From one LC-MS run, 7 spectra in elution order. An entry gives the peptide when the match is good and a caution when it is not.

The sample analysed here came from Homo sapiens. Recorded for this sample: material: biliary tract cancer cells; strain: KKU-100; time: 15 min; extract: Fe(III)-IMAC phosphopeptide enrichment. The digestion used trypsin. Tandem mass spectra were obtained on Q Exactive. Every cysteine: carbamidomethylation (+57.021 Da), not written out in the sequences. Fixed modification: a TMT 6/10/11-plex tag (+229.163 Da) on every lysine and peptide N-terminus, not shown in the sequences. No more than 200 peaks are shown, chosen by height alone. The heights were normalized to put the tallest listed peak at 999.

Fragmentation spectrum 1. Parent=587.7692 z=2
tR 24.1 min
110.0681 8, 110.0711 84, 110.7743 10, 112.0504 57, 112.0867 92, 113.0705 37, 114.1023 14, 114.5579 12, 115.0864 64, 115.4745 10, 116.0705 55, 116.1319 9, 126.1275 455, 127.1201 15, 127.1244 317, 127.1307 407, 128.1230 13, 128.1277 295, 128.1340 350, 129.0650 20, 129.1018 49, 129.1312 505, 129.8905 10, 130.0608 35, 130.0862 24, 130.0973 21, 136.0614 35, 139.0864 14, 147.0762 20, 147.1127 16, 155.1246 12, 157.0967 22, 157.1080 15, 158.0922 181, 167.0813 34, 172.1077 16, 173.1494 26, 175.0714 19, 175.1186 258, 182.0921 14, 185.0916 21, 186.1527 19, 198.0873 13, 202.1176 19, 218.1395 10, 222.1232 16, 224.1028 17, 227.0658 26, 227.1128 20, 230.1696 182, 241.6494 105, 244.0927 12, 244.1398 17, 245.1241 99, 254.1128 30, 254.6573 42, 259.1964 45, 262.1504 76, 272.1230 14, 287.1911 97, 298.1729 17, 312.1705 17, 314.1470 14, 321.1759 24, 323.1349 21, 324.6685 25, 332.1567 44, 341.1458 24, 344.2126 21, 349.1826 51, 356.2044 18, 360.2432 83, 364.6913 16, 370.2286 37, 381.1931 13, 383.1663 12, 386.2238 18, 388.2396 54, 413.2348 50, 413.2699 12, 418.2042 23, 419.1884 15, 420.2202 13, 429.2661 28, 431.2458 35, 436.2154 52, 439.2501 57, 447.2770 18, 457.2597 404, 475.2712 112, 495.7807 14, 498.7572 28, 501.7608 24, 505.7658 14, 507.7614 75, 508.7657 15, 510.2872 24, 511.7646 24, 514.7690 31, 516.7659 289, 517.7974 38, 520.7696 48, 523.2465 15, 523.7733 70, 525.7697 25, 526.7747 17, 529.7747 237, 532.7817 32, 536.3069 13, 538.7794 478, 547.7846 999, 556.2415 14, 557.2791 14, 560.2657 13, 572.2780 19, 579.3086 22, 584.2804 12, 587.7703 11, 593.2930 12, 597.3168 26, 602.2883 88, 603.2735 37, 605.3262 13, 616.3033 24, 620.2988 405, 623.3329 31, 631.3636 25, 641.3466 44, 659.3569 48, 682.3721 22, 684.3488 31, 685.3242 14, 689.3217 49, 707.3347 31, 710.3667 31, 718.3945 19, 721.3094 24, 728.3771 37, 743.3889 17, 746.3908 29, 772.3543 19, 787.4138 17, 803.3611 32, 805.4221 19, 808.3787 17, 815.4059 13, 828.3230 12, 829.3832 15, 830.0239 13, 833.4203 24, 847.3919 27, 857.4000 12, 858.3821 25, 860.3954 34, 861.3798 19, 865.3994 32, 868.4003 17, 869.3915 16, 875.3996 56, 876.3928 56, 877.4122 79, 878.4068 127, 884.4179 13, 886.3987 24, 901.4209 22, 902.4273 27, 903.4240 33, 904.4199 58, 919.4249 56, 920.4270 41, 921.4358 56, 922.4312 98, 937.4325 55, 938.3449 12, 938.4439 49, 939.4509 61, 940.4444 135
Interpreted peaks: 175.12 [y1 +R], 262.15 [y2 +S], 349.18 [y3 +S], 436.22 [y4 +S], 523.25 [y5 +S], 620.30 [y6 +P], 287.19 [b1 +G], 388.24 [b2 +T], 157.11 [y1-18], 158.09 [y1-17], 244.14 [y2-18], 245.12 [y2-17], 332.16 [y3-17], 418.20 [y4-18], 419.19 [y4-17], 602.29 [y6-18], 603.27 [y6-17], 689.32 [y7-98], 370.23 [b2-18], 457.26 [b3-98], 641.35 [b5-98], 721.31 [b5-18], 728.38 [b6-98], 815.41 [b7-98], 259.20 [a1], 360.24 [a2], 538.78 [precursor-98^2], 587.77 [precursor^2], 254.11 [int. PSS-18], 272.12 [int. PSS], 112.09 [imm(R-17)], 230.17 [tag ion], 126.13 [reporter ion], 127.12 [reporter ion], 127.12 [reporter ion], 127.13 [reporter ion], 128.12 [reporter ion], 128.13 [reporter ion], 128.13 [reporter ion], 129.13 [reporter ion]
Best match: GTS[Phospho]PSSSSR, probability 0.98

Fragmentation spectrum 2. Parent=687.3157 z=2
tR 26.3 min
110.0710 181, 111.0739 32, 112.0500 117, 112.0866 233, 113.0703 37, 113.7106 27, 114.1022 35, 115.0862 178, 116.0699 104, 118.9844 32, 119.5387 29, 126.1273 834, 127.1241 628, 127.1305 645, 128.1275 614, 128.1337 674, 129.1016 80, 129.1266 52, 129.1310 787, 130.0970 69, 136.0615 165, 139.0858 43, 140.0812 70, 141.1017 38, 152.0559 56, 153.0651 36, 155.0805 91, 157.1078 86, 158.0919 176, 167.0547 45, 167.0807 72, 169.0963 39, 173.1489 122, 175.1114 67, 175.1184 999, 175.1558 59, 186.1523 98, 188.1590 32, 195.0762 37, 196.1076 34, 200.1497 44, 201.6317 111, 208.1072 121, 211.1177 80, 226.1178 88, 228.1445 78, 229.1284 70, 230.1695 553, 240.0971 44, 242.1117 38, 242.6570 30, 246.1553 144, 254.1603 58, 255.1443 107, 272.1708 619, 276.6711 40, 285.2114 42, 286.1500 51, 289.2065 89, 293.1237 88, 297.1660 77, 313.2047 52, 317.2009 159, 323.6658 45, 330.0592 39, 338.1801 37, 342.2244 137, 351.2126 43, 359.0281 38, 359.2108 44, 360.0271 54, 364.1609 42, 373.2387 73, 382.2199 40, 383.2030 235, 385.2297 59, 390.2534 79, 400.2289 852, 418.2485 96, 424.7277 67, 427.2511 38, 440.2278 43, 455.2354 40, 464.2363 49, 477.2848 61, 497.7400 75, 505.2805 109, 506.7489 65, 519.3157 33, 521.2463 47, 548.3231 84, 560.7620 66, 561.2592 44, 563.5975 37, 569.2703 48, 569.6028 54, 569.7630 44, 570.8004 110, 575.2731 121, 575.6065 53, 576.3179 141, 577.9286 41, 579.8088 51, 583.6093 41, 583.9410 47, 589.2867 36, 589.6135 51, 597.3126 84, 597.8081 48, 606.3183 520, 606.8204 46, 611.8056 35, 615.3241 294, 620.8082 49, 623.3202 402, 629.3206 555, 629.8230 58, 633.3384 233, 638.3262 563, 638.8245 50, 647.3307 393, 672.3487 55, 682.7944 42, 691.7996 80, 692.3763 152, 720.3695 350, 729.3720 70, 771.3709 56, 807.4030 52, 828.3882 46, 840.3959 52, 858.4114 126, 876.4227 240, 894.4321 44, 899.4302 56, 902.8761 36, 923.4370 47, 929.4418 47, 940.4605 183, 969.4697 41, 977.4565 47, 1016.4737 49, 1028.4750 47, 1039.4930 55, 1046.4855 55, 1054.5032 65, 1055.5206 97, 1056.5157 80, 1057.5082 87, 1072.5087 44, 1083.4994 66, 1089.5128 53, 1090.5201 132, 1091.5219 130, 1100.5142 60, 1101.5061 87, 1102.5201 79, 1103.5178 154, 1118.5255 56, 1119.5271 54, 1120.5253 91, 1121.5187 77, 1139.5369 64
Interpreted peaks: 175.12 [y1 +R], 246.16 [y2 +A], 400.23 [y4 +PG], 317.20 [b1 +S], 418.25 [b2 +T], 505.28 [b3 +S], 576.32 [b4 +A], 633.34 [b5 +G], 720.37 [b6 +S], 807.40 [b7 +S], 157.11 [y1-18], 158.09 [y1-17], 228.14 [y2-18], 229.13 [y2-17], 286.15 [y3-17], 382.22 [y4-18], 383.20 [y4-17], 771.37 [y9-98], 858.41 [y10-98], 615.32 [b5-18], 876.42 [b8-98], 289.21 [a1], 390.25 [a2], 477.28 [a3], 548.32 [a4], 692.38 [a6], 638.33 [precursor-98^2], 226.12 [int. PGA], 112.09 [imm(R-17)], 230.17 [tag ion], 126.13 [reporter ion], 127.12 [reporter ion], 127.13 [reporter ion], 128.13 [reporter ion], 128.13 [reporter ion], 129.13 [reporter ion], 129.13 [reporter ion], 638.82 [precursor-98^2 M+1]
Best match: STSAGSSS[Phospho]PGAR, probability 0.95
Cleavage: one end was not made by the enzyme

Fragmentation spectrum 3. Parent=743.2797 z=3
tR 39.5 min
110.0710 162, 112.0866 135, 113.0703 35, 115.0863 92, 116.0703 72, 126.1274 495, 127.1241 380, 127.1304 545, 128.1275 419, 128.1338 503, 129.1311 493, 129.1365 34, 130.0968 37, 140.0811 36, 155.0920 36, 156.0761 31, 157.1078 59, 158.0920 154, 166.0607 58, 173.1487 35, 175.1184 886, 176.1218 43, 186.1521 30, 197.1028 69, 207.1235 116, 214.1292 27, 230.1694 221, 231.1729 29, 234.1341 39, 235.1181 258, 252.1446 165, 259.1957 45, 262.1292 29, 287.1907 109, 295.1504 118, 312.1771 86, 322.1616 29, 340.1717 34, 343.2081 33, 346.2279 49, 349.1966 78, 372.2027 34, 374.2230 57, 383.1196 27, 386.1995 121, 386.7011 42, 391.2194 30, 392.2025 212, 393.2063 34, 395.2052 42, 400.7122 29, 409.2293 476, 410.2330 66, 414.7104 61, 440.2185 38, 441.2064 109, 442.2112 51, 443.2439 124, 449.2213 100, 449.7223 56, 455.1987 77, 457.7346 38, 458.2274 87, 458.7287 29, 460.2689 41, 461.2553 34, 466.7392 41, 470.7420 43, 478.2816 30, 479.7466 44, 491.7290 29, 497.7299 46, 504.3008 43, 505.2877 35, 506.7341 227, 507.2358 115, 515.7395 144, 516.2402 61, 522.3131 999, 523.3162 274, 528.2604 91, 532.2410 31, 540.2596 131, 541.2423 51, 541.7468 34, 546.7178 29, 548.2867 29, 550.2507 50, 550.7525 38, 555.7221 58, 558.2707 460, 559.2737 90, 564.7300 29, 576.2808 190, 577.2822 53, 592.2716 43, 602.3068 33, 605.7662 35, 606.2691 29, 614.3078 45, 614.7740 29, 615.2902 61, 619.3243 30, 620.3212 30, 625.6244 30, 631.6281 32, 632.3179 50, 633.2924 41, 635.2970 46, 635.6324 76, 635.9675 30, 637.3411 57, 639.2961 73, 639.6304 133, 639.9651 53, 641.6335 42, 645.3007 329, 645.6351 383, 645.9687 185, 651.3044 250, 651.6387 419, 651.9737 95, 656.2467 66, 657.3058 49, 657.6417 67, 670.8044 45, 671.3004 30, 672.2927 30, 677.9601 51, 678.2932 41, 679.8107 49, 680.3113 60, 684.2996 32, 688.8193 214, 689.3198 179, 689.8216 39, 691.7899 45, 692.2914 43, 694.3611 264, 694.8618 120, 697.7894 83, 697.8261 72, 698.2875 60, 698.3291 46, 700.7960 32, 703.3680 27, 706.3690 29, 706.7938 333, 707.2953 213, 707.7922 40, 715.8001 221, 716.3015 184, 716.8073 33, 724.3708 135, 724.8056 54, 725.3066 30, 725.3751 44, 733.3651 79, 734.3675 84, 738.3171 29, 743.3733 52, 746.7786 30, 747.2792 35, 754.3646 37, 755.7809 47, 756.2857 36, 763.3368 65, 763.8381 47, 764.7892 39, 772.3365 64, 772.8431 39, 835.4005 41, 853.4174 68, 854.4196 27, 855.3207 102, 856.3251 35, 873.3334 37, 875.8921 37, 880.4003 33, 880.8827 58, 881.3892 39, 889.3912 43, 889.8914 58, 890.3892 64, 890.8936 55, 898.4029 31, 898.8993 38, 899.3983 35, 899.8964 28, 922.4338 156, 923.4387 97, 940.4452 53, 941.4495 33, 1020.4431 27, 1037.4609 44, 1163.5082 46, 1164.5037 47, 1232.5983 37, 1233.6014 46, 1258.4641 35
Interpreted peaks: none
Best match: unknown

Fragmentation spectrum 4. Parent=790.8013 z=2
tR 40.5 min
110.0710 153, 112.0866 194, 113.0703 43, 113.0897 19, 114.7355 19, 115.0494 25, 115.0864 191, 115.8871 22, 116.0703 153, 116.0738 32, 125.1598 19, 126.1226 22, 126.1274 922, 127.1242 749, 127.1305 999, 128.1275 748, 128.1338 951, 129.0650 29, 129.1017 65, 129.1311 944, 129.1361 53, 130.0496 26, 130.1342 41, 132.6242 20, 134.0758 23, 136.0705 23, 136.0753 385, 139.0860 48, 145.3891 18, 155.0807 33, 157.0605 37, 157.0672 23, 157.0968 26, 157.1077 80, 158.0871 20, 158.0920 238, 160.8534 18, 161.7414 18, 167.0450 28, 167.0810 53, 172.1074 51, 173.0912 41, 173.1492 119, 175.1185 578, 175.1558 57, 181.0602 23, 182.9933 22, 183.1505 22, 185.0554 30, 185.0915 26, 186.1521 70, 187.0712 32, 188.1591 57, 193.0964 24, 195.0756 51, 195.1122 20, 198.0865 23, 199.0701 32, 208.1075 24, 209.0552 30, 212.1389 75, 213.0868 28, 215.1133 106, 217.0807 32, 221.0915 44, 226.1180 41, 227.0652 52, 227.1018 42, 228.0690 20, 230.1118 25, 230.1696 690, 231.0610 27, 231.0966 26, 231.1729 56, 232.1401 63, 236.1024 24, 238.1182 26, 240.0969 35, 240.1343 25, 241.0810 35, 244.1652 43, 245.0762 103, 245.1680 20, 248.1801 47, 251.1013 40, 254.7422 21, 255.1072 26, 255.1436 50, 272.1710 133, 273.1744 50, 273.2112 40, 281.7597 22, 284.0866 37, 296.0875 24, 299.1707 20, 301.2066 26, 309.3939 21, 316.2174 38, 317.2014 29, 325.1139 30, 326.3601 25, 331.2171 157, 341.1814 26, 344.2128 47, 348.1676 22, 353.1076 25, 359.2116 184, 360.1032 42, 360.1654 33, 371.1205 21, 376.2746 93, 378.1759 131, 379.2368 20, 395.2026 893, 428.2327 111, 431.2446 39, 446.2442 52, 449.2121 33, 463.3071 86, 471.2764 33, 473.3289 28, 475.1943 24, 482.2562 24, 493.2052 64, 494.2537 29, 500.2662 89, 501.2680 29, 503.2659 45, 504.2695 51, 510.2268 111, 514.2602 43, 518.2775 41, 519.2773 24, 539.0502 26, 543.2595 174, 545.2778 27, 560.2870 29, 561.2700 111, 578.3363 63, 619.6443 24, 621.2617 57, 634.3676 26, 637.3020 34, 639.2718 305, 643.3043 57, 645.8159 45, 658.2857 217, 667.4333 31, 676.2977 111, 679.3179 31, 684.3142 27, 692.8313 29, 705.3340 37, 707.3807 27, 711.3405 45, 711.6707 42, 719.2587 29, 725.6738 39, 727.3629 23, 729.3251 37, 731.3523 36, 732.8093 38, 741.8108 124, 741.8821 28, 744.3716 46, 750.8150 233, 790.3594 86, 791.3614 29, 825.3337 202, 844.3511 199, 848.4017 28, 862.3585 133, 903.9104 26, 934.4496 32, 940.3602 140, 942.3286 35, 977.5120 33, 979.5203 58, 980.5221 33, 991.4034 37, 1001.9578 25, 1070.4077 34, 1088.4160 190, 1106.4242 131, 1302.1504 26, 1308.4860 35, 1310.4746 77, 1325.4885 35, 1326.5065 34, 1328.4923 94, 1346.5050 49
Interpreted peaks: 175.12 [y1 +R], 232.14 [y2 +G], 395.20 [y3 +Y], 510.23 [y4 +D], 639.27 [y5 +E], 825.33 [y7 +AD], 940.36 [y8 +D], 359.21 [b1 +E], 942.33 [b6], 157.11 [y1-18], 158.09 [y1-17], 215.11 [y2-17], 378.18 [y3-17], 493.21 [y4-17], 621.26 [y5-18], 428.23 [b2-98], 543.26 [b3-98], 658.29 [b4-98], 729.33 [b5-98], 844.35 [b6-98], 1088.42 [b8-98], 331.22 [a1], 741.81 [precursor-98^2], 187.07 [int. DA], 193.10 [int. YG-28], 217.08 [int. DE-28], 221.09 [int. YG], 227.07 [int. DE-18], 231.06 [int. DD], 245.08 [int. DE], 360.10 [int. DED], 112.09 [imm(R-17)], 136.08 [imm(Y)], 230.17 [tag ion], 126.12 [reporter ion], 126.13 [reporter ion], 127.12 [reporter ion], 127.13 [reporter ion], 128.13 [reporter ion], 128.13 [reporter ion], 129.13 [reporter ion], 129.14 [reporter ion], 130.13 [reporter ion], 113.09 [imm(R-17) M+1], 228.07 [int. DE-18 M+1], 231.17 [tag ion M+1]
Best match: ES[Phospho]DDADEDYGR, probability 0.99
Cleavage: one end was not made by the enzyme

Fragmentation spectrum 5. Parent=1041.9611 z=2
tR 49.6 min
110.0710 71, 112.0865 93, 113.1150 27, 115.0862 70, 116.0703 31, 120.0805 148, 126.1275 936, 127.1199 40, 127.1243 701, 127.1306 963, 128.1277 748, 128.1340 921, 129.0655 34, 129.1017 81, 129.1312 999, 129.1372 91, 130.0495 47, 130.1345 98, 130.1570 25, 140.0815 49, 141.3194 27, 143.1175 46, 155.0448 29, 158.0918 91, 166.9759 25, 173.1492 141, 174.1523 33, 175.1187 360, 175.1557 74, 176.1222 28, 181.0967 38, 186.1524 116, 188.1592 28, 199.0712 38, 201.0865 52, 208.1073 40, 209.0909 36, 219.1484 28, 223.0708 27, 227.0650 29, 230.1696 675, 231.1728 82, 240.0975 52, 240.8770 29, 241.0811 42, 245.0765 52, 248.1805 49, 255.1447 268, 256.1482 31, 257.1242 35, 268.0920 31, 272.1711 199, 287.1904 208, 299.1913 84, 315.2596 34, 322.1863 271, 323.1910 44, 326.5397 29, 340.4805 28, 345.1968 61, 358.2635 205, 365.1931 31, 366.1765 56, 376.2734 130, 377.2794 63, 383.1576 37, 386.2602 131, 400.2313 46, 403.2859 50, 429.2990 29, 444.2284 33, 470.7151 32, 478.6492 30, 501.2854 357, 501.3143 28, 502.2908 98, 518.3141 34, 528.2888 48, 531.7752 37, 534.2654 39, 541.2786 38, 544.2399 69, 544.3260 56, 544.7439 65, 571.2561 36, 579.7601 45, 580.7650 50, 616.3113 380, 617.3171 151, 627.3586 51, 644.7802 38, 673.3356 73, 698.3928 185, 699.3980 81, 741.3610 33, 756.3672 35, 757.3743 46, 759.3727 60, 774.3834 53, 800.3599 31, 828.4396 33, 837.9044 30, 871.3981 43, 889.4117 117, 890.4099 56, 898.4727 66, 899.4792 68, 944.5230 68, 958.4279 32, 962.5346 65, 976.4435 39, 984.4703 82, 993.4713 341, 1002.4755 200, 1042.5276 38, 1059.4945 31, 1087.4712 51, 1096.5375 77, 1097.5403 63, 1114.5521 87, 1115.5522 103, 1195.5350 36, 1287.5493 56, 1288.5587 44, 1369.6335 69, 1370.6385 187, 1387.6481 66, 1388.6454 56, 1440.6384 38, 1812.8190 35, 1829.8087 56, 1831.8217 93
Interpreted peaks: 175.12 [y1 +R], 272.17 [y2 +P], 400.23 [y3 +Q], 528.29 [y4 +Q], 627.36 [y5 +V], 698.39 [y6 +A], 898.47 [y8 +AE], 287.19 [b1 +G], 386.26 [b2 +V], 501.29 [b3 +D], 616.31 [b4 +D], 673.34 [b5 +G], 774.38 [b6 +T], 889.41 [b7 +D], 158.09 [y1-17], 255.14 [y2-17], 1096.54 [y10-98], 1369.63 [y13-98], 756.37 [b6-18], 871.40 [b7-18], 958.43 [b8-98], 1087.47 [b9-98], 1287.55 [b11-98], 358.26 [a2], 112.09 [imm(R-17)], 230.17 [tag ion], 126.13 [reporter ion], 127.12 [reporter ion], 127.12 [reporter ion], 127.13 [reporter ion], 128.13 [reporter ion], 128.13 [reporter ion], 129.13 [reporter ion], 129.14 [reporter ion], 130.13 [reporter ion], 176.12 [y1 M+1], 231.17 [tag ion M+1], 256.15 [y2-17 M+1], 502.29 [b3 M+1], 617.32 [b4 M+1], 699.40 [y6 M+1], 890.41 [b7 M+1], 899.48 [y8 M+1], 1097.54 [y10-98 M+1], 1288.56 [b11-98 M+1]
Best match: GVDDGTDS[Phospho]EAEAVQQPR, probability 0.98
Cleavage: one end was not made by the enzyme

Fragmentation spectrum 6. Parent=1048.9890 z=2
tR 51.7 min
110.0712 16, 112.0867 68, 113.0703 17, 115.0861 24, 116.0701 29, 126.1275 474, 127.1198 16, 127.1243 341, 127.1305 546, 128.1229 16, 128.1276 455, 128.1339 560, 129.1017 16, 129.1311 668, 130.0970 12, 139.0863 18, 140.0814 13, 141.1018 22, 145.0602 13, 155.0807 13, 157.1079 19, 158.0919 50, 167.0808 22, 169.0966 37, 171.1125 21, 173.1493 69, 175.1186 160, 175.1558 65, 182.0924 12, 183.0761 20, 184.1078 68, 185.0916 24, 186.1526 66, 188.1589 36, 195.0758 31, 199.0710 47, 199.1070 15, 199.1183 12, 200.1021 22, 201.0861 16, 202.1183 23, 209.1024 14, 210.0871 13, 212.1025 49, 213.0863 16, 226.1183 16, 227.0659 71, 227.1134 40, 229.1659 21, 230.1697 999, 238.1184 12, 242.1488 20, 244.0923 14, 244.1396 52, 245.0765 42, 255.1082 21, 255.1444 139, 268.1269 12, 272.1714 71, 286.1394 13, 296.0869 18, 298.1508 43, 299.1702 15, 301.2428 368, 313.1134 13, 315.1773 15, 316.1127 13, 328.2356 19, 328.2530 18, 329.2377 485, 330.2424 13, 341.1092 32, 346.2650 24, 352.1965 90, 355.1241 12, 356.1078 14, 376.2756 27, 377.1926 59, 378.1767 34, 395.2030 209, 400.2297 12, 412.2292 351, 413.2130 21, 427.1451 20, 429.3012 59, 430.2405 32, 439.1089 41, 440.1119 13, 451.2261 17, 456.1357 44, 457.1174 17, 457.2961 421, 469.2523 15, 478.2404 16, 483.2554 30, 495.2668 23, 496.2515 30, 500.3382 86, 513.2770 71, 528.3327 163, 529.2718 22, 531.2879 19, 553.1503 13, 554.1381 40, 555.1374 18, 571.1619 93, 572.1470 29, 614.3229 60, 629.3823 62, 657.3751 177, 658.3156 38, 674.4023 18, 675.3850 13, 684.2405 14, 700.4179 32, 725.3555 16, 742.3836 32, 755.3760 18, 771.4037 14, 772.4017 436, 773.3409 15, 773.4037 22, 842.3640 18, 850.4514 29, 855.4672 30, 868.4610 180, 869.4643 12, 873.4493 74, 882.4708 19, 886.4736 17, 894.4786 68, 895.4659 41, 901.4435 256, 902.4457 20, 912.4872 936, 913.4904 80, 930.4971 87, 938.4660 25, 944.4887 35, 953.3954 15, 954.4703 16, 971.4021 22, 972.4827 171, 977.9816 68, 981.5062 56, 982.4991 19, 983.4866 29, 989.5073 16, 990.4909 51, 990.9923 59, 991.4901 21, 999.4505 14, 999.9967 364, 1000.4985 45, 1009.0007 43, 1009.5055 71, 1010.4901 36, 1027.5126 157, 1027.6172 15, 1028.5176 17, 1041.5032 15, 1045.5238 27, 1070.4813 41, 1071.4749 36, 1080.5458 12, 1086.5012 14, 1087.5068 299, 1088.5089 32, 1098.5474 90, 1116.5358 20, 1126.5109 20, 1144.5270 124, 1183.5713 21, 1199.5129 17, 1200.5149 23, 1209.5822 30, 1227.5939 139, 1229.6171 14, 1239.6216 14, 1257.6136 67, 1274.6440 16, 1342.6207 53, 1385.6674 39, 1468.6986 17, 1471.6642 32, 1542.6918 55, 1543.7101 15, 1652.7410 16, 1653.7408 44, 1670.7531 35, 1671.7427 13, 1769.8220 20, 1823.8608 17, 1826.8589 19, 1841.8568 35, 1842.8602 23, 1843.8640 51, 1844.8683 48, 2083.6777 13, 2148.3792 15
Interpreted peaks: 175.12 [y1 +R], 430.24 [y4 +PAS], 531.29 [y5 +T], 329.24 [b1 +V], 457.30 [b2 +Q], 528.33 [b3 +A], 657.38 [b4 +E], 772.40 [b5 +D], 901.44 [b6 +E], 972.48 [b7 +A], 1087.51 [b8 +N[Deamidated]], 1144.53 [b9 +G], 1257.61 [b10 +L], 1385.67 [b11 +Q], 157.11 [y1-18], 158.09 [y1-17], 244.14 [y2-18], 315.18 [y3-18], 412.23 [y4-18], 413.21 [y4-17], 513.28 [y5-18], 614.32 [y6-98], 742.38 [y7-98], 855.47 [y8-98], 912.49 [y9-98], 1027.51 [y10-98], 1098.55 [y11-98], 1227.59 [y12-98], 1342.62 [y13-98], 1471.66 [y14-98], 1542.69 [y15-98], 1670.75 [y16-98], 755.38 [b5-17], 954.47 [b7-18], 1070.48 [b8-17], 1126.51 [b9-18], 1468.70 [b12-98], 301.24 [a1], 429.30 [a2], 500.34 [a3], 629.38 [a4], 873.45 [a6], 944.49 [a7], 1116.54 [a9], 1229.62 [a10], 1000.00 [precursor-98^2], 141.10 [int. PA-28], 169.10 [int. PA], 171.11 [int. GL], 183.08 [int. AE-18], 199.11 [int. TP], 200.10 [int. QA], 201.09 [int. AE], 227.07 [int. ED-18], 242.15 [int. LQ], 244.09 [int. AN[Deamidated]G], 245.08 [int. ED], 286.14 [int. N[Deamidated]GL], 299.17 [int. GLQ], 316.11 [int. AED], 112.09 [imm(R-17)], 230.17 [tag ion], 126.13 [reporter ion], 127.12 [reporter ion], 127.12 [reporter ion], 127.13 [reporter ion], 128.12 [reporter ion], 128.13 [reporter ion], 128.13 [reporter ion], 129.13 [reporter ion], 330.24 [b1 M+1], 773.40 [b5 M+1], 902.45 [b6 M+1], 913.49 [y9-98 M+1], 1000.50 [precursor-98^2 M+1], 1028.52 [y10-98 M+1], 1088.51 [b8 M+1], 1671.74 [y16-98 M+1]
Best match: VQAEDEAN[Deamidated]GLQT[Phospho]TPASR, probability 0.90

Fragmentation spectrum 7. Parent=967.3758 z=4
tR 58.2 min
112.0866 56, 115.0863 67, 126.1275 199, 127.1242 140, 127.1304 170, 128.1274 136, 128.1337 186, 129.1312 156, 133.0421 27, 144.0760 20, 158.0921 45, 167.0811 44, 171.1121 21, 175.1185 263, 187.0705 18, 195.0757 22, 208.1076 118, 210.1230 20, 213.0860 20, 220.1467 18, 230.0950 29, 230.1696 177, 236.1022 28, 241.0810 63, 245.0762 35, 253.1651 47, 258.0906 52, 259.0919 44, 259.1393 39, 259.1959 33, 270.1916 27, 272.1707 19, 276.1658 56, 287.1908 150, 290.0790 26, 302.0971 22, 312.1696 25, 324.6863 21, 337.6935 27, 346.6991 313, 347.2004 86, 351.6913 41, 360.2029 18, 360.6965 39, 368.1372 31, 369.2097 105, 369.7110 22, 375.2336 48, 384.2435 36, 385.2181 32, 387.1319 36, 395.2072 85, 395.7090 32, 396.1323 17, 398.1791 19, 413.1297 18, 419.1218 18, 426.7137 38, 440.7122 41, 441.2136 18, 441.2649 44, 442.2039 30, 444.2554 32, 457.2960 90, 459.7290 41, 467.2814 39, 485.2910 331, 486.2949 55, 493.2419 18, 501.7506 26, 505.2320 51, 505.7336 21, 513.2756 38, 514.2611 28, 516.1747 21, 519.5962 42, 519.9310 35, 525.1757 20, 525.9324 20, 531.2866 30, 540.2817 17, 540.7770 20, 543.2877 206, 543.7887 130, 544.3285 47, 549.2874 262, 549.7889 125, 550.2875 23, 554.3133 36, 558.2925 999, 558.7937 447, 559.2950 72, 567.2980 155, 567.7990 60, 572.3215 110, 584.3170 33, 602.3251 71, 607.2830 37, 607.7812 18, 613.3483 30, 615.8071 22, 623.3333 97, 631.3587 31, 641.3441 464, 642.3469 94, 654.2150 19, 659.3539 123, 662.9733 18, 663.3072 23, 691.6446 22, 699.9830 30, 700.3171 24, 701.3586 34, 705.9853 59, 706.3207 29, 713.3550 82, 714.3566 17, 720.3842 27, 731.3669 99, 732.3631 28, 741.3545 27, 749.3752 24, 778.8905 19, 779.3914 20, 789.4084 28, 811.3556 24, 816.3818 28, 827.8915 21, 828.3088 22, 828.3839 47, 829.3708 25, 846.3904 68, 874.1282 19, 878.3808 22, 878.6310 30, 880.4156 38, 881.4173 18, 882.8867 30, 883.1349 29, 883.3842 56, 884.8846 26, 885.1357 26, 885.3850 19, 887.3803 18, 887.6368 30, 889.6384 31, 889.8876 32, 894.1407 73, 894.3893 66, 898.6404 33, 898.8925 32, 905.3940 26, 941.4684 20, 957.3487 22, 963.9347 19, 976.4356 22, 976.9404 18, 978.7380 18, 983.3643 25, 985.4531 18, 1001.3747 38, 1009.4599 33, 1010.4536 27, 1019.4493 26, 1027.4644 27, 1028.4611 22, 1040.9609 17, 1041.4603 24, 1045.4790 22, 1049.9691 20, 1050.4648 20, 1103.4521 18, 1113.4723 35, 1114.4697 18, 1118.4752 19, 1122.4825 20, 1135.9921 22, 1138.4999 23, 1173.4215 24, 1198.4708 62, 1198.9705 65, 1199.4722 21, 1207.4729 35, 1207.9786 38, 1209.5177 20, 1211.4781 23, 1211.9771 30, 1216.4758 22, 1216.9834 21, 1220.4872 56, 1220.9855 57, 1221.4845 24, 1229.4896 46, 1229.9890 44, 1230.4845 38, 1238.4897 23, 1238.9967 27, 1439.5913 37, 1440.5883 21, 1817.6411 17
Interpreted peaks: 175.12 [y1 +R], 276.17 [y2 +T], 375.23 [y3 +V], 607.28 [y10^2], 287.19 [b1 +G], 384.24 [b2 +P], 485.29 [b3 +T], 572.32 [b4 +S], 158.09 [y1-17], 259.14 [y2-17], 444.26 [y4-98], 531.29 [y5-98], 602.33 [y6-98], 731.37 [y7-98], 846.39 [y8-98], 501.75 [y9-98^2], 558.29 [y10-98^2], 615.81 [y11-98^2], 467.28 [b3-18], 554.31 [b4-18], 641.34 [b5-98], 1027.46 [b8-98], 259.20 [a1], 457.30 [a3], 544.33 [a4], 187.07 [int. EG], 230.10 [int. PC-28], 241.08 [int. EE-18], 245.08 [int. DE], 258.09 [int. PC], 259.09 [int. EE], 270.19 [int. LR], 290.08 [int. CE], 302.10 [int. EGD], 385.22 [int. DLR], 387.13 [int. PCE], 419.12 [int. CEE], 514.26 [int. LRDE], 516.17 [int. PCEE], 112.09 [imm(R-17)], 133.04 [imm(C(cam))], 230.17 [tag ion], 126.13 [reporter ion], 127.12 [reporter ion], 127.13 [reporter ion], 128.13 [reporter ion], 128.13 [reporter ion], 129.13 [reporter ion], 486.29 [b3 M+1], 558.79 [y10-98^2 M+1], 559.30 [y10-98^2 M+2], 607.78 [y10^2 M+1], 642.35 [b5-98 M+1], 1028.46 [b8-98 M+1]
Best match: GPTSS[Phospho]PCEEEGDEGEEDRTS[Phospho]DLRDEASS[Phospho]VTR, probability 0.30; GPTSS[Phospho]PCEEEGDEGEEDRT[Phospho]SDLRDEASS[Phospho]VTR, probability 0.30; GPTSSPCEEEGDEGEEDRT[Phospho]S[Phospho]DLRDEASS[Phospho]VTR, probability 0.15; GPTSS[Phospho]PCEEEGDEGEEDRTS[Phospho]DLRDEAS[Phospho]SVTR, probability 0.10